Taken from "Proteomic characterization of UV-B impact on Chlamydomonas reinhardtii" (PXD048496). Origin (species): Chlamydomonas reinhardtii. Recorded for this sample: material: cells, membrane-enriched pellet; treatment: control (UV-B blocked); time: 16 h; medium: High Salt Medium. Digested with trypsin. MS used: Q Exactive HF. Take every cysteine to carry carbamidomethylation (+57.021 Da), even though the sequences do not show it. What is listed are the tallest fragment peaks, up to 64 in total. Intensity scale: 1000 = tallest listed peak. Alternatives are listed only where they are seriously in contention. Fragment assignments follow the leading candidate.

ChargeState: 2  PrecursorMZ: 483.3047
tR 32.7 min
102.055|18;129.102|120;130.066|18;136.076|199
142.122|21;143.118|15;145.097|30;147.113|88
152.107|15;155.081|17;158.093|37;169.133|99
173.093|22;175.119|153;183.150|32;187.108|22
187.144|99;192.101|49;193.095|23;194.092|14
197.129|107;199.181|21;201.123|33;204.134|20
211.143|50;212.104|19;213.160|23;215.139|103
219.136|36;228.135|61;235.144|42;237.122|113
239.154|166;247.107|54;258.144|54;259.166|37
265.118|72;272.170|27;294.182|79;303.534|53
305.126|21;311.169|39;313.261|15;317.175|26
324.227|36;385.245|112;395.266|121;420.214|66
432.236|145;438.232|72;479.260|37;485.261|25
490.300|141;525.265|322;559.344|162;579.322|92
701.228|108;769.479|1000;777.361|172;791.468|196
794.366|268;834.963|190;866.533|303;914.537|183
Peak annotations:
  147.113 y1
  559.344 y5
  769.479 y7
  385.245 y7++
  866.533 y8
  197.129 b2
  294.182 b3
  129.102 y1-H2O
  258.144 y2-H2O
  169.133 a2
  324.227 internal PLL
  395.266 internal PLLA
  102.055 imm(E)
Sequence: VPPLLAVEK, probability 99%
Precursor error: -0.9 ppm; Backbone bonds with an ion: 5 of 8; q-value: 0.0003; Protein: SPOC domain-containing protein (CHLRE_03g155850v5, A0A2K3DW05); Protein positions: 268-276; Measured neutral mass: 964.595 Da; Stretches of unproven order: L5-E8